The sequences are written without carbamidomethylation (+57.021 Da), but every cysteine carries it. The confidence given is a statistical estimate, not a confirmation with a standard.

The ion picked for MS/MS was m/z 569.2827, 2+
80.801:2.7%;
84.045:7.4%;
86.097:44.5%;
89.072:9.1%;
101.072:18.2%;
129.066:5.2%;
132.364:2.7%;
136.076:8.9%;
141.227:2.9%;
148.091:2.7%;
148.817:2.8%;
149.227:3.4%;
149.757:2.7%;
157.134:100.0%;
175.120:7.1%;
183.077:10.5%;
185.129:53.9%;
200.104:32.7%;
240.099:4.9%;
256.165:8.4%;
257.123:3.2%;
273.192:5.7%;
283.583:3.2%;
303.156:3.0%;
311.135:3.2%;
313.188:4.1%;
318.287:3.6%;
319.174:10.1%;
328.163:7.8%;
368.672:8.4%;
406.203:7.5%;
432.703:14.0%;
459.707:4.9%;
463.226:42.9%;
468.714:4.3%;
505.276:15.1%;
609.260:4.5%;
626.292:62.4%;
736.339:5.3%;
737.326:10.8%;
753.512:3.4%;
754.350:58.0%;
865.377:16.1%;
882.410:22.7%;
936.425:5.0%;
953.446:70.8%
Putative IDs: {"AIAQQYGSGSR": "fairly high"}
Mods: none
Calculated monoisotopic mass: 1136.5574 Da
Share of listed intensity explained: 87%
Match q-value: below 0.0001
Observed mass: 1136.551 Da
Peak labels:
imm Q-NH3	84.045
imm L/I	86.097
imm Q	101.072
imm Y	136.076
a2	157.134
y1	175.120
b2	185.129
int(AQ)	200.104
b3	256.165
int(IAQ)	313.188
y3	319.174
int(AQQ)	328.163
y7-H2O++	368.672
y4	406.203
y8-H2O++	432.703
y5	463.226
y9-NH3++	468.714
y6-NH3	609.260
y6	626.292
y7-H2O	736.339
y7-NH3	737.326
y7	754.350
y8-NH3	865.377
y8	882.410
y9-NH3	936.425
y9	953.446

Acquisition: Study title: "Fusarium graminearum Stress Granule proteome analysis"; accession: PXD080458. Derived from Fusarium graminearum. Experimental condition: extract: stress granule-enriched fraction. For digestion, trypsin was used. The mass spectrometer was Q Exactive.